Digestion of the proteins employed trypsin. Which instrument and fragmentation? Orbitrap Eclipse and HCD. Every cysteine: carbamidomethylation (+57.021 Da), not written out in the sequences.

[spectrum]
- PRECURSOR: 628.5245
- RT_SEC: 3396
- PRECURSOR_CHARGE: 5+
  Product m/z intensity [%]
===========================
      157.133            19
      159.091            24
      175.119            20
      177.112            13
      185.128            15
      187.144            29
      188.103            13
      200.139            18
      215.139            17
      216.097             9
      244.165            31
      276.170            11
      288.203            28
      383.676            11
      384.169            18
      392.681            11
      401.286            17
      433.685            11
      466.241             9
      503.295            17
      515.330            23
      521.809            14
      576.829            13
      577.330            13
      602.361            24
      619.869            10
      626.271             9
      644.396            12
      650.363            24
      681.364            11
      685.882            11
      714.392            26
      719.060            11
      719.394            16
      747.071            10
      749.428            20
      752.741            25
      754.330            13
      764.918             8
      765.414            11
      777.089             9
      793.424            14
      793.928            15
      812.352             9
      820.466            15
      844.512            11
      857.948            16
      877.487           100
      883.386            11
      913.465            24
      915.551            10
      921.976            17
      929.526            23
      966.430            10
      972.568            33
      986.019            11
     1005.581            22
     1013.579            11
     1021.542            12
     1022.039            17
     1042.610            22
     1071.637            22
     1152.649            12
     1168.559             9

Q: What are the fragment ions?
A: [(175.119, "y_1 +R"), (288.203, "y_2 +L"), (401.286, "y_3 +I"), (515.330, "y_4 +N"), (602.361, "y_5 +S"), (749.428, "y_6 +F"), (820.466, "y_7 +A"), (877.487, "y_8 +G"), (1005.581, "y_9 +K"), (503.295, "y_9 2+"), (1152.649, "y_10 +F"), (576.829, "y_10 2+"), (650.363, "y_11 2+ +F"), (685.882, "y_12 2+ +A"), (714.392, "y_13 2+ +G"), (764.918, "y_14 2+ +T"), (793.424, "y_15 2+ +G"), (857.948, "y_16 2+ +E"), (921.976, "y_17 2+ +Q"), (986.019, "y_18 2+ +K"), (1021.542, "y_19 2+ +A"), (681.364, "y_19 3+"), (719.060, "y_20 3+ +I"), (752.741, "y_21 3+ +T"), (216.097, "b_2 +NT"), (466.241, "b_4 +LH"), (626.271, "b_5 +C"), (812.352, "b_6 +W"), (883.386, "b_7 +A"), (1168.559, "b_10 +TIA"), (913.465, "y_17-NH3 2+"), (433.685, "b_7-NH3 2+"), (966.430, "b_8-H2O"), (188.103, "a_2"), (187.144, "internal TL-CO"), (200.139, "internal AK"), (215.139, "internal TL"), (276.170, "internal FK"), (159.091, "imm W"), (577.330, "y_10 2+ iso1"), (719.394, "y_20 3+ iso1"), (765.414, "y_14 2+ iso1"), (793.928, "y_15 2+ iso1"), (1022.039, "y_19 2+ iso1")]

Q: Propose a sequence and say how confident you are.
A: NTLHCWATIAKQEGTGAFFKGAFSNILR (confidence 99%)
Looks chimeric with: AIVGASLAEILAK/2 at m/z 628.38, with b_2 185.128, y_6 644.396, y_8 844.512, y_9 915.551, y_10 972.568, y_11 1071.637